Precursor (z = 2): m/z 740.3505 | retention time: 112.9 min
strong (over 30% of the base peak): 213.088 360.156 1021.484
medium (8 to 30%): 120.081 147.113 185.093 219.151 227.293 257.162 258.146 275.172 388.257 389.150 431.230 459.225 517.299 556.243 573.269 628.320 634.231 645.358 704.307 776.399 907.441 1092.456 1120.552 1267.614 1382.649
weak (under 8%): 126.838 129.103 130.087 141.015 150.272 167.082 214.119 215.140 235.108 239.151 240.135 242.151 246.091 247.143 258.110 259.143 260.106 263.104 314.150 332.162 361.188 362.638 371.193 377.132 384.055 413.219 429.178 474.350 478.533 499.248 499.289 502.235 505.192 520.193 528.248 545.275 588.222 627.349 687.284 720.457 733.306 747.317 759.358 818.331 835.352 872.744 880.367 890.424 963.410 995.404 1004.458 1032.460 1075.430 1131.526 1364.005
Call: PDFVNMMQEIQK
Estimated confidence: 0.99
Mods: none
Molecular formula: C64H102N16O20S2
Precursor mass error: -2.2 ppm
Share of listed intensity explained: 84%
Cleavages seen: 11 of 11
Peak annotations:
mz,ion
120.081,imm(F)
129.103,y_1-H2O
130.087,y_1-NH3
147.113,y_1
185.093,a_2
213.088,b_2
214.119,int. VN
219.151,int. FV-CO
235.108,int. DF-CO
242.151,int. IQ
246.091,int. NM
247.143,int. FV
257.162,y_2-H2O
258.110,int. QE
258.146,y_2-NH3
260.106,int. MQ
263.104,int. DF
275.172,y_2
332.162,a_3
360.156,b_3
361.188,int. FVN
371.193,int. QEI
377.132,int. NMM
388.257,y_3
389.150,int. MQE
431.230,a_4
459.225,b_4
499.289,y_4-H2O
502.235,y_8-H2O²⁺
505.192,int. NMMQ
517.299,y_4
520.193,int. MMQE
545.275,a_5
556.243,b_5-NH3
573.269,b_5
627.349,y_5-H2O
645.358,y_5
687.284,b_6-NH3
704.307,b_6
776.399,y_6
818.331,b_7-NH3
835.352,b_7
907.441,y_7
963.410,b_8
1004.458,y_8-NH3
1021.484,y_8
1075.430,b_9-NH3
1092.456,b_9
1120.552,y_9
1267.614,y_10
1382.649,y_11

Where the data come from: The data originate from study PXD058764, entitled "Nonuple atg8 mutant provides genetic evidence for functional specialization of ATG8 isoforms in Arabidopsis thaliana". Organism: Arabidopsis thaliana. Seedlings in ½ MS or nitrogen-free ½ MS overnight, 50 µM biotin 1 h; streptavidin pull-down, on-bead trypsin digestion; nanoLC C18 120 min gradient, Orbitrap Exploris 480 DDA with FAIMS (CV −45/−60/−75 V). Sample details: strain: Col-0; material: seedlings, 7-day-old; extract: streptavidin pull-down of biotinylated proteins, on-bead trypsin digest. Proteolytic enzyme: trypsin. The mass spectrometer used was Orbitrap Exploris 480, with HCD as the fragmentation method.